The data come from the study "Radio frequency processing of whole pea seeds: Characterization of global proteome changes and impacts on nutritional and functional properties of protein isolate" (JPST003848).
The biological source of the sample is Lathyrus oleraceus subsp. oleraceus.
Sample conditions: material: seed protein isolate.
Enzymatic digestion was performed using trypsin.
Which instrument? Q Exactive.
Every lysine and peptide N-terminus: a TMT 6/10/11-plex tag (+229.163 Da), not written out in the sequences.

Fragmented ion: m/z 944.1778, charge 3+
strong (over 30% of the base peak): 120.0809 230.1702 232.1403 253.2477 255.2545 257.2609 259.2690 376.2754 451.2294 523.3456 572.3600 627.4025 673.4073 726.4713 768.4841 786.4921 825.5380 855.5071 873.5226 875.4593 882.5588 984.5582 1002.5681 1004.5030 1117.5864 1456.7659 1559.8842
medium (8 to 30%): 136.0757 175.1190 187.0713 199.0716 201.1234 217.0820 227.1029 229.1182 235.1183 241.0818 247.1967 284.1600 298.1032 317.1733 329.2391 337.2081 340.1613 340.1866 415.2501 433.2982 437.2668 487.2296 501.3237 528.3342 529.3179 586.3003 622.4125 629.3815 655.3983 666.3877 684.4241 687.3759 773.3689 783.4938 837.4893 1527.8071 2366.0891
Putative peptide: VTAATLSELSTAPELLESTGGLLDGR (prob. 99%)
Modifications: only the fixed ones; Calculated mass: 2829.5174 Da; Share of listed intensity explained: 43%; Cleavages seen: 15 of 25; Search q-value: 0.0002; Organism: Pisum sativum; Precursor neutral mass: 2829.512 Da
Fragment matches: 175.1190 = y1; 232.1403 = y2; 687.3759 = y7; 875.4593 = y9; 1004.5030 = y10; 1117.5864 = y11; 1456.7659 = y14; 1527.8071 = y15; 329.2391 = b1; 501.3237 = b3; 572.3600 = b4; 673.4073 = b5; 786.4921 = b6; 873.5226 = b7; 1002.5681 = b8; 655.3983 = b5-18; 768.4841 = b6-18; 855.5071 = b7-18; 984.5582 = b8-18; 340.1866 = internal PEL; 230.1702 = whole tag